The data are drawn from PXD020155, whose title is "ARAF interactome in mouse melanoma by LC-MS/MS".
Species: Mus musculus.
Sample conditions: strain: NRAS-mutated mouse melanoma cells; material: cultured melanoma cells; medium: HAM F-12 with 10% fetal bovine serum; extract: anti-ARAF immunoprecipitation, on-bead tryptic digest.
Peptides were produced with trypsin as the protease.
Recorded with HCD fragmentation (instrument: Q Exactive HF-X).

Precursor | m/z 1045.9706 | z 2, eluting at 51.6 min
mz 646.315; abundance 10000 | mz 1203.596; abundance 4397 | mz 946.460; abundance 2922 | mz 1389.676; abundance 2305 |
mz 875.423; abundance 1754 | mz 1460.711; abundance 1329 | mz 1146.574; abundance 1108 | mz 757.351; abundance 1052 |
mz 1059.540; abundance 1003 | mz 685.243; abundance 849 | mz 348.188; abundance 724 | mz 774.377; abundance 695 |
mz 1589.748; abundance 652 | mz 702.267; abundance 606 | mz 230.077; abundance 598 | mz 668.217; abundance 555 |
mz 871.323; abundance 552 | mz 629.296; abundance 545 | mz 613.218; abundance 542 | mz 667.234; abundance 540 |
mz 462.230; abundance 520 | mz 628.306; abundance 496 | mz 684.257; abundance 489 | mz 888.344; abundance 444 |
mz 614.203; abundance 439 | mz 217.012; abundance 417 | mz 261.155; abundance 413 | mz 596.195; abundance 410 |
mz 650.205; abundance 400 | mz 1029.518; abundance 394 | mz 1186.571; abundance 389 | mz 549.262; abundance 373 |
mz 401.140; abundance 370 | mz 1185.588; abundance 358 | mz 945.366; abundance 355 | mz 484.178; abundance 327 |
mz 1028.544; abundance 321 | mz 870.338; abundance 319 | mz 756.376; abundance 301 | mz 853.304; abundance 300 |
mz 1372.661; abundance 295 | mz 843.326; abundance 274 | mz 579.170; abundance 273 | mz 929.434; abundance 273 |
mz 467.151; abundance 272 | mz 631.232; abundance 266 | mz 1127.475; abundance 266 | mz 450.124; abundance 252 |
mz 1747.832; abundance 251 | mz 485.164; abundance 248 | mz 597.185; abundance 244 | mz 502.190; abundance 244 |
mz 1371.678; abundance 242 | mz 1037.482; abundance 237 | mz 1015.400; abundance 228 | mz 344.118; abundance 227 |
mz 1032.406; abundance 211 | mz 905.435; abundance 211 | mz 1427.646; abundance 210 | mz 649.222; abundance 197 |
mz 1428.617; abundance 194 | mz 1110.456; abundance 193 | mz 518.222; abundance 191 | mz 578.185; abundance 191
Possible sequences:
#1 NDNGTEAWGSIATQPSNSGGK - 0.99
Modifications: none | Formula: C85H131N27O35 | Theoretical neutral mass: 2089.9301 Da | Precursor mass error: -1.6 ppm | Cleavages seen: 17 of 20 | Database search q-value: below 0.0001 | Taxon: Mus musculus | Measured neutral mass: 2089.927 Da | Residues whose order the peaks leave open: N1-D2, G19-K21
Matched peaks:
261.155 → y3 +GGK
348.188 → y4 +S
462.230 → y5 +N
549.262 → y6 +S
646.315 → y7 +P
774.377 → y8 +Q
875.423 → y9 +T
946.460 → y10 +A
1059.540 → y11 +I
1146.574 → y12 +S
1203.596 → y13 +G
1389.676 → y14 +W
1460.711 → y15 +A
1589.748 → y16 +E
1747.832 → y18 +GT
230.077 → b2 +ND
344.118 → b3 +N
401.140 → b4 +G
502.190 → b5 +T
631.232 → b6 +E
702.267 → b7 +A
888.344 → b8 +W
945.366 → b9 +G
1032.406 → b10 +S
628.306 → y7-H2O
629.296 → y7-NH3
757.351 → y8-NH3
929.434 → y10-NH3
1185.588 → y13-H2O
1186.571 → y13-NH3
1371.678 → y14-H2O
1372.661 → y14-NH3
484.178 → b5-H2O
485.164 → b5-NH3
613.218 → b6-H2O
614.203 → b6-NH3
684.257 → b7-H2O
685.243 → b7-NH3
870.338 → b8-H2O
871.323 → b8-NH3
1127.475 → b11-H2O
1428.617 → b14-NH3